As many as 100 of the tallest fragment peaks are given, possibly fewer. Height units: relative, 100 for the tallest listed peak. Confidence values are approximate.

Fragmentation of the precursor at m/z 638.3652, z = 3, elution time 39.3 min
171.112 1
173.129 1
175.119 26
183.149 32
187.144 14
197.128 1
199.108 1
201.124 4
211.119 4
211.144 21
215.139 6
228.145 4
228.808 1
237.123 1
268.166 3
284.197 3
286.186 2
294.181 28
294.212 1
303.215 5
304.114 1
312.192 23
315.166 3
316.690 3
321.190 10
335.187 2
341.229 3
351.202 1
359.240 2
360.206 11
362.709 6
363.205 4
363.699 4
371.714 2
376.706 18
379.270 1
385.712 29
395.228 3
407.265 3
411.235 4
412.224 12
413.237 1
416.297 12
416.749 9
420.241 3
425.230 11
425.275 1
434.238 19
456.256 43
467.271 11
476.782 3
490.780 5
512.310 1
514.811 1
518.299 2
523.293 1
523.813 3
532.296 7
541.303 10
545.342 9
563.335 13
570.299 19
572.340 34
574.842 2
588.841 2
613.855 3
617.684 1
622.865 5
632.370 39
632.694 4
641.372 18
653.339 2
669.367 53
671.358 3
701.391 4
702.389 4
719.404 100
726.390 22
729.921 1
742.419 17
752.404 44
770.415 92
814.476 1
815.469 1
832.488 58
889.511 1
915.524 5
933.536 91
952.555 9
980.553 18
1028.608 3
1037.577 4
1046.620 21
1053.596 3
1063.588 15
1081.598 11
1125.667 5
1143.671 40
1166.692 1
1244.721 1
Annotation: 175.119 (y1 +R); 303.215 (y2 +K); 416.297 (y3 +L); 545.342 (y4 +E); 632.370 (y5 +S); 316.690 (y5²⁺); 719.404 (y6 +S); 360.206 (y6²⁺); 832.488 (y7 +L); 416.749 (y7²⁺); 933.536 (y8 +T); 467.271 (y8²⁺); 1046.620 (y9 +L); 523.813 (y9²⁺); 1143.671 (y10 +P); 572.340 (y10²⁺); 1244.721 (y11 +T); 622.865 (y11²⁺); 228.145 (b2 +AR); 341.229 (b3 +L); 456.256 (b4 +N(+0.98)); 570.299 (b6 +GG); 669.367 (b7 +V); 335.187 (b7²⁺); 770.415 (b8 +T); 385.712 (b8²⁺); 434.238 (b9²⁺ +P); 980.553 (b10 +L); 490.780 (b10²⁺); 1081.598 (b11 +T); 541.303 (b11²⁺); 286.186 (y2-NH3); 701.391 (y6-H2O); 351.202 (y6-H2O²⁺); 814.476 (y7-H2O); 815.469 (y7-NH3); 915.524 (y8-H2O); 1028.608 (y9-H2O); 514.811 (y9-H2O²⁺); 1125.667 (y10-H2O); 563.335 (y10-H2O²⁺); 613.855 (y11-H2O²⁺); 211.119 (b2-NH3); 752.404 (b8-H2O); 376.706 (b8-H2O²⁺); 425.230 (b9-H2O²⁺); 1063.588 (b11-H2O); 532.296 (b11-H2O²⁺); 588.841 (b12-H2O²⁺); 641.372 (a7); 742.419 (a8); 952.555 (a10); 632.694 (p-NH3³⁺); 171.112 (internal-TP-CO); 173.129 (internal-VT-CO); 183.149 (internal-PL-CO); 187.144 (internal-LT-CO); 197.128 (internal-LT-H2O); 199.108 (internal-TP); 201.124 (internal-VT); 211.144 (internal-PL); 215.139 (internal-LT); 294.181 (internal-TPL-H2O); 304.114 (internal-SSE); 312.192 (internal-TPL); 315.166 (internal-GGVT); 413.237 (internal-TPLT); 425.275 (internal-PLTL); 512.310 (internal-PLTLS)
Best hit: ARLN(+0.98)GGVTPLTLSSELKR
Match probability: 99%
Mods: deamidation on N4 | Elemental formula: C82H145N25O27 | Monoisotopic mass: 1912.0742 Da | Matched intensity: 91% | Source protein: Soluble lytic murein transglycosylase SdpA (sdpA, A0A0H3C7P1) | Position in protein: 663-680 | Neutral mass: 1912.074 Da | Stretches of unproven order: A1-R2

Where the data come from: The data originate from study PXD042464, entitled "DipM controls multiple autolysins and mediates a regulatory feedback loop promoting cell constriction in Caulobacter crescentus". Sample organism: Caulobacter vibrioides. Conditions of this sample: strain: NA1000 derivative; material: cells; extract: anti-FLAG co-immunoprecipitation after formaldehyde crosslinking. Digestion was done with trypsin. The instrument was Q Exactive Plus, and the fragmentation method was HCD.